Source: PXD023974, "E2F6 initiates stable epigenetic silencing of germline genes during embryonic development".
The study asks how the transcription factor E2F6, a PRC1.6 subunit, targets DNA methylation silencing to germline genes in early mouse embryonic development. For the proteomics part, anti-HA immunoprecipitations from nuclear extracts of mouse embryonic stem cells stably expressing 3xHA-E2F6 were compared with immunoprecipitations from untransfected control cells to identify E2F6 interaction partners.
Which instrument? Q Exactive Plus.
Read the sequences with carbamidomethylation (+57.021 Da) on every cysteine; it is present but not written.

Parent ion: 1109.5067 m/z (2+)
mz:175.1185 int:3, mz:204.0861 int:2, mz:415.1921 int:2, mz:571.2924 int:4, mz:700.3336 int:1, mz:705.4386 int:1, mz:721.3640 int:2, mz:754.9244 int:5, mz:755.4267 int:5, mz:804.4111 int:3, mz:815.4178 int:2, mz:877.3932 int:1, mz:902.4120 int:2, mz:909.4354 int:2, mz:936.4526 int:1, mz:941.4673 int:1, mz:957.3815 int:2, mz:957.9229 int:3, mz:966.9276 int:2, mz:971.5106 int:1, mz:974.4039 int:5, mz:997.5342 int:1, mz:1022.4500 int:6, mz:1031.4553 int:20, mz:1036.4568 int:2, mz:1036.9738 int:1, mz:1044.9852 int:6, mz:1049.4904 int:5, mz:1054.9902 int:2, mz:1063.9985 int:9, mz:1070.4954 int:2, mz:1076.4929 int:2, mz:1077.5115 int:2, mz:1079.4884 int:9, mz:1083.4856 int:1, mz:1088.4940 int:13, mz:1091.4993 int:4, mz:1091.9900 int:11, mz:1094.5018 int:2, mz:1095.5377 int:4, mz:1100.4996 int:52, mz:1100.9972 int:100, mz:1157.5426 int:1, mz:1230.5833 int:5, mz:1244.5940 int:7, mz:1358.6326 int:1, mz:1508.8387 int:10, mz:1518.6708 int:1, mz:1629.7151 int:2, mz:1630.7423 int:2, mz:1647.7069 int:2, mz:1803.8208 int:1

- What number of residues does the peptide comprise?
  Peptide length = 18 residues.

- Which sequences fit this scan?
  ERERECNPPNSQPASYQR
P(correct): 0.99

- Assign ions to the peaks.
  {"y1": 175.1185, "b3": 415.1921, "b4": 571.2924, "b5": 700.3336, "y6": 721.3640, "y15(2+)": 902.4120, "y8": 936.4526, "b7-NH3": 957.3815, "y16-H2O(2+)": 957.9229, "y16(2+)": 966.9276, "b7": 974.4039, "b17(2+)": 1022.4500, "y17-NH3(2+)": 1036.4568, "y17-NH3(2+)+i": 1036.9738, "y17(2+)": 1044.9852, "prec-H2O(2+)": 1100.4996, "prec-NH3(2+)": 1100.9972, "y11": 1244.5940, "y12": 1358.6326, "y13": 1518.6708, "y14-H2O": 1629.7151, "y14-H2O+i": 1630.7423, "y14": 1647.7069, "y15": 1803.8208}

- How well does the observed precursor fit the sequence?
  From the calculated m/z, 1109.5063, an error of +0.3 ppm follows.

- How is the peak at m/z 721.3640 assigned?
  m/z: 721.3640 | Ion: y6 | Description: the last 6 residues (PASYQR), charge 1+